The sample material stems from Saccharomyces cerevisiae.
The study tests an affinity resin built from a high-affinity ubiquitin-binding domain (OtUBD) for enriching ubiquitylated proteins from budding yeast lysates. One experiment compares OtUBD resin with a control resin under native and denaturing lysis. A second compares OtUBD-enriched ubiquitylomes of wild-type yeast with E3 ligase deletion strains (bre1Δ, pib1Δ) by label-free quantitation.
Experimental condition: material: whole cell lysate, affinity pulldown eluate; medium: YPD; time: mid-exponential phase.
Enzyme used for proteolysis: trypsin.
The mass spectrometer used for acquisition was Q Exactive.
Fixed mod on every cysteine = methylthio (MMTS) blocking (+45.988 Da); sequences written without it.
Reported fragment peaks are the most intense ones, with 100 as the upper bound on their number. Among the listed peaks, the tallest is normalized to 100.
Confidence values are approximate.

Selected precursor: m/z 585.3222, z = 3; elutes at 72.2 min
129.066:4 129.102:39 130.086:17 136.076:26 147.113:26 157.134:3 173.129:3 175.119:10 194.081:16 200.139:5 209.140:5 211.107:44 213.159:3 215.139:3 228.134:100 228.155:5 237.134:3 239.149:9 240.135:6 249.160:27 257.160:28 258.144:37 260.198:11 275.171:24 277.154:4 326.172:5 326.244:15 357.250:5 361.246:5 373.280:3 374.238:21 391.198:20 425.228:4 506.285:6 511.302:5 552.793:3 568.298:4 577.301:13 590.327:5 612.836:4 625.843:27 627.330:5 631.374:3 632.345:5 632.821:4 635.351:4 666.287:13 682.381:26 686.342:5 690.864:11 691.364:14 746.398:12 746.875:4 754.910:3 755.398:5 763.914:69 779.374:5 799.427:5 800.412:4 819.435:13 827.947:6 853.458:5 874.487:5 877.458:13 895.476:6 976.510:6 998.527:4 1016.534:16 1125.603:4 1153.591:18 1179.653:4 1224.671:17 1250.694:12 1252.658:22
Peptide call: VQYIAGARPWTHVQK
Assignment confidence: confident
PTMs: none
Theoretical neutral mass: 1752.9424 Da
Share of listed intensity explained: 70%
Protein match: NADP-specific glutamate dehydrogenase 1 (GDH1, P07262)
Protein positions: 292-306
Protein's organism: Saccharomyces cerevisiae
Observed mass: 1752.945 Da
Order taken from the database: A7-R8, P9-T11
Peak annotations:
ion	m/z
y1	147.113
y2	275.171
y3	374.238
y4	511.302
y7	895.476
y10	1179.653
y10^2	590.327
y11	1250.694
y11^2	625.843
y12^2	682.381
y13^2	763.914
y14^2	827.947
b2	228.134
b3	391.198
b6	632.345
b12^2	690.864
y1-H2O	129.102
y1-NH3	130.086
y2-H2O	257.160
y2-NH3	258.144
y7-H2O	877.458
y13-H2O^2	754.910
y13-NH3^2	755.398
y14-NH3^2	819.435
b2-NH3	211.107
b7-NH3	686.342
b10-NH3	1125.603
a2	200.139
int. AG	129.066
int. HV-CO	209.140
int. HV	237.134
int. YI-CO	249.160
int. YI	277.154
imm(Y)	136.076
b12^2 iso1	691.364